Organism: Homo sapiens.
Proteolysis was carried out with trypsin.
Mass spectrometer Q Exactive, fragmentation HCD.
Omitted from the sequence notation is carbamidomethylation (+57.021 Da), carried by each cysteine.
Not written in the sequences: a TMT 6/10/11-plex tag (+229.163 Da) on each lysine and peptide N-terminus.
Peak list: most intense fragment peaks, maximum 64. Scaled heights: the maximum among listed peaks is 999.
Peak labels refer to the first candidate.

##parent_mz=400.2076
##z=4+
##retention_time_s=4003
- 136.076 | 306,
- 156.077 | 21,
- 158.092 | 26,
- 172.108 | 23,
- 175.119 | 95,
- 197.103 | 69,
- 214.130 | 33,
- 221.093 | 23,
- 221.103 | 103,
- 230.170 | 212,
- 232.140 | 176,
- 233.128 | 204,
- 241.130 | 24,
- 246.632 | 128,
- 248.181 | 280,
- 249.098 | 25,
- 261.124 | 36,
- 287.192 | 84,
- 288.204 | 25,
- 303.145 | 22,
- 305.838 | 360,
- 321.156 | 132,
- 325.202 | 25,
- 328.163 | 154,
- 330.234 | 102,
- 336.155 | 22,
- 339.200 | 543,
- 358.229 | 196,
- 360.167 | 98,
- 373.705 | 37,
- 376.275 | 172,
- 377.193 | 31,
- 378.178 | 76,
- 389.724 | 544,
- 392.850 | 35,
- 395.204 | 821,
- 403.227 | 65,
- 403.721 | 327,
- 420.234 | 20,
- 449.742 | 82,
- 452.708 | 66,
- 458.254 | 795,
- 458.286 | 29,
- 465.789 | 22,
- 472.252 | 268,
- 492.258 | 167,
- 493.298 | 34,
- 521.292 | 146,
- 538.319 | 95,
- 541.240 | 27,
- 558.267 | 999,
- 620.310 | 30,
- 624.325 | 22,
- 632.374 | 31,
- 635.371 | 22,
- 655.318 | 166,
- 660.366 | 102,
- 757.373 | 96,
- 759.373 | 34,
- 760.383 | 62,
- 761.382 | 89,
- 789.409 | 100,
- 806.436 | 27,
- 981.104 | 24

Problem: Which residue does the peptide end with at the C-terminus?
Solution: Y = tyrosine.

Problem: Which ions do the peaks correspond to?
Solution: y3 +GRY = 395.204, y4 +Y = 558.267, y5 +P = 655.318, y5++ = 328.163, b1 +G = 287.192, b2 +A = 358.229, b3 +Y = 521.292, b4++ +R = 339.200, b5 +E = 806.436, b5++ = 403.721, b6++ +H = 472.252, y2-NH3 = 321.156, y3-H2O = 377.193, y3-NH3 = 378.178, y4-NH3 = 541.240, b4-NH3 = 660.366, b5-NH3 = 789.409, a2 = 330.234, a3 = 493.298, GR internal = 214.130, YG internal = 221.093, PY-CO internal = 233.128, PY internal = 261.124, Imm-Y = 136.076, tag ion = 230.170

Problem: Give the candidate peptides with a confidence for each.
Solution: GAYREHPYGRY
Estimated confidence: 99%